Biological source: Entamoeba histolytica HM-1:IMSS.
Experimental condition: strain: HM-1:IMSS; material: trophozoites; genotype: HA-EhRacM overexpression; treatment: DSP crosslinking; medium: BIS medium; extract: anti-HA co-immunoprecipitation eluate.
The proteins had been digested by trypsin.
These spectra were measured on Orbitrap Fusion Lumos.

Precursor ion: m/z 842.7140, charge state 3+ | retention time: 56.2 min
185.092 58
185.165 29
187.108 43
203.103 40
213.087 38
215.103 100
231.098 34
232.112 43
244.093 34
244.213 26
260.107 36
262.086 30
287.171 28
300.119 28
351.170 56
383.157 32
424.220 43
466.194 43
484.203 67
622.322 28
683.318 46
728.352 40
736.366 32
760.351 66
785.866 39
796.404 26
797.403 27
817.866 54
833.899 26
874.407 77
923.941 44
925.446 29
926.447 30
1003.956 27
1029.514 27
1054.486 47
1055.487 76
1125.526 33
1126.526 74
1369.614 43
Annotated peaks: y17²⁺ 874.407; y15²⁺ 760.351; y3 351.170; y16²⁺ 817.866; y20²⁺ 1054.486; y18²⁺ 923.941; a2 203.103; y15-CH4SO²⁺ 728.352; y16-CH4SO²⁺ 785.866; b2-H2O 213.087; b2 231.098; y7 736.366; y6 622.322; b3-H2O 300.119; y3-CH4SO 287.171; y19²⁺ 1003.956; y10 1029.514
Sequence: ETSTTC[Carbamidomethyl]VLDGNN[Deamidated]GFGHVNGTIGM[Oxidation]K
Estimated probability: 65%
Also possible: ETSTTC[Carbamidomethyl]VLDGN[Deamidated]NGFGHVNGTIGM[Oxidation]K - 20%
Same sequence; the site is what is uncertain.